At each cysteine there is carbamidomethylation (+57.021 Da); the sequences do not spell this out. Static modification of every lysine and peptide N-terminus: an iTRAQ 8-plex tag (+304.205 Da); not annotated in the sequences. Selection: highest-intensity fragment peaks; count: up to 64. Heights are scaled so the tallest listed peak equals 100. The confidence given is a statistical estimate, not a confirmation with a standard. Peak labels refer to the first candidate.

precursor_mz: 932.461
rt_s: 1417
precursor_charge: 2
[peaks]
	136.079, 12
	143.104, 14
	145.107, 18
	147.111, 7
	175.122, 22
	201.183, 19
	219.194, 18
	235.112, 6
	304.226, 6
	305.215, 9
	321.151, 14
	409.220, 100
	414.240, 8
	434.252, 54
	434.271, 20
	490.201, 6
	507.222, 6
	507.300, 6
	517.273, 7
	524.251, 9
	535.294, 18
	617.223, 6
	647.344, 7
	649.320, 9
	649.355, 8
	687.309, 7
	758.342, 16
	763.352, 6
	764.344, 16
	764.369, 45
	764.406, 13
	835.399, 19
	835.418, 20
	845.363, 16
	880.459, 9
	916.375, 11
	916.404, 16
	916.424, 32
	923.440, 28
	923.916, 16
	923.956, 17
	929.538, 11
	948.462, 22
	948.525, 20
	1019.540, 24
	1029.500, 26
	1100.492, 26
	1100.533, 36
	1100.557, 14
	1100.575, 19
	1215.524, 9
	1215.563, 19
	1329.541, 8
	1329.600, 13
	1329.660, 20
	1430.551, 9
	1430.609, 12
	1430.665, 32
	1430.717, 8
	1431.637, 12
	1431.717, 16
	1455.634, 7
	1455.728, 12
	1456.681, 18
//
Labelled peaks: 175.12 is y1 +R; 409.22 is y3 +AY; 524.25 is y4 +D; 687.31 is y5 +Y; 758.34 is y6 +A; 845.36 is y7 +S; 916.42 is y8 +A; 1029.50 is y9 +I; 1100.53 is y10 +A; 1215.56 is y11 +D; 1329.60 is y12 +N; 1430.67 is y13 +T; 434.25 is b1 +E; 535.29 is b2 +T; 649.36 is b3 +N; 764.37 is b4 +D; 835.42 is b5 +A; 1019.54 is b7 +IA; 321.15 is y2-NH3; 507.22 is y4-NH3; 507.30 is a2; 923.44 is precursor-H2O²⁺; 923.96 is precursor-NH3²⁺; 136.08 is Imm-Y; 305.22 is intact tag
Possible peptides:
1. ETNDAIASAYDAYR (99%)
Chemical formula: C73[13C]7H122N21[15N]O29 | Matched intensity: 54% | Protein match: Succinate-semialdehyde dehydrogenase (Ahy_A07g035935, A0A445CEU3) | Residues whose order the peaks leave open: A12-Y13

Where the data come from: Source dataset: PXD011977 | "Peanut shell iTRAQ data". Taxonomy: Arachis hypogaea. Conditions of this sample: run type: fraction series; material: shell; extract: high-pH reversed-phase peptide fraction; itraq channels: mixed treatment conditions. Peptides were generated by digestion with trypsin. The spectra were recorded on TripleTOF 5600.